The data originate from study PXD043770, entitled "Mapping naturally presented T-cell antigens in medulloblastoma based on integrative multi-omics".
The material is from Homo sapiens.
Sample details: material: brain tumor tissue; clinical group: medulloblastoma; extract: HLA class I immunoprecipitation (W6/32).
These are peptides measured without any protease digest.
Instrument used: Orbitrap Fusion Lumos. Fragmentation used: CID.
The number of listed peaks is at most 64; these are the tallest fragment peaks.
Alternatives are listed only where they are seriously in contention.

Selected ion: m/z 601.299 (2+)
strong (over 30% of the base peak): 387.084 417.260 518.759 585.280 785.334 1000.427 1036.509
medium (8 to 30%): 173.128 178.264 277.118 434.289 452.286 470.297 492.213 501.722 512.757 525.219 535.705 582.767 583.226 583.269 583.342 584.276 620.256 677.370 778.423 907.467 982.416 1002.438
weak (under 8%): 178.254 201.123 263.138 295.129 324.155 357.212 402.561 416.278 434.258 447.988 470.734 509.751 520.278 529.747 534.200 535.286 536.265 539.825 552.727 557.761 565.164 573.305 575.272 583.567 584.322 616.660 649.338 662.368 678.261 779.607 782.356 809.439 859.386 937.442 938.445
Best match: RFIPYTEEF
Conf.: firm
Modifications: none
Calculated mass: 1200.5815 Da
Intensity explained: 42%
Bond coverage: 5 of 8
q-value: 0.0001
From protein: SEC23-interacting protein (SEC23IP, Q9Y6Y8)
Location: 354-362
Species: Homo sapiens
Residues whose order the peaks leave open: R1-I3, P4-Y5
Matched peaks:
417.260 → b3
785.334 → y6
1036.509 → b8
518.759 → b8++
907.467 → b7
677.370 → b5
525.219 → y4
778.423 → b6
277.118 → y2-H2O
620.256 → internal-PYTEE
509.751 → b8-H2O++
295.129 → y2